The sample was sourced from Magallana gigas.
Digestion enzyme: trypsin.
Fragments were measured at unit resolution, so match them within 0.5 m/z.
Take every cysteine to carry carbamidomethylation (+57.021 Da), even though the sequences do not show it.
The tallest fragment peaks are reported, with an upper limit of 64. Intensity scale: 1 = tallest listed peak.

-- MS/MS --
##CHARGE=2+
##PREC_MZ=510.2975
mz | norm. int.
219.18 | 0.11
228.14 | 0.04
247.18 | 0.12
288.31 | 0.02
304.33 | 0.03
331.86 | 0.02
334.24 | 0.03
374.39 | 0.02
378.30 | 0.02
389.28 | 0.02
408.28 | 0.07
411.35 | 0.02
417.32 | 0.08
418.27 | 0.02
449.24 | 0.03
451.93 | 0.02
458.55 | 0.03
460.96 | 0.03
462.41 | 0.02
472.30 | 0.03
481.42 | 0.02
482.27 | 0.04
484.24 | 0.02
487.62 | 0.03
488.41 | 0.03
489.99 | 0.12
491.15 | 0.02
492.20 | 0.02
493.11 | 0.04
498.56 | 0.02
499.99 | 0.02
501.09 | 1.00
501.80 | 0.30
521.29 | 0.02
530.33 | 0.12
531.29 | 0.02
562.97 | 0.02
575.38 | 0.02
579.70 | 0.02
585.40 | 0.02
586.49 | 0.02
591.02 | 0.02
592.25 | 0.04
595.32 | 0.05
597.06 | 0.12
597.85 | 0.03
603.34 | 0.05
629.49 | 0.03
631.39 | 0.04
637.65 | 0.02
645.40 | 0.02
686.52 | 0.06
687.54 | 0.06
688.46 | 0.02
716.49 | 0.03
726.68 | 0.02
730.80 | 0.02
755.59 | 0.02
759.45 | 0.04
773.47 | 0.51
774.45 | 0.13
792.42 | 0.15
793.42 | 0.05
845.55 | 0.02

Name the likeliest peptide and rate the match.
1. VFSGVLLER (confidence 99%)

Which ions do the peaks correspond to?
mz,ion
417.32,y3
530.33,y4
629.49,y5
686.52,y6
773.47,y7
247.18,b2
334.24,b3
603.34,b6
716.49,b7
472.30,b5-18
585.40,b6-18
219.18,a2
575.38,a6
501.09,prec-18(2+)
418.27,y3 M+1
531.29,y4 M+1
774.45,y7 M+1

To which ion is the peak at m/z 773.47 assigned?
That's y7 at m/z 773.47, in other words the last 7 residues (SGVLLER), charge 1+.

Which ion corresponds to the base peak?
The identity of the m/z 501.09 peak is prec-18(2+): the whole peptide after loss of water.

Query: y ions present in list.
y3, y4, y5, y6 and y7.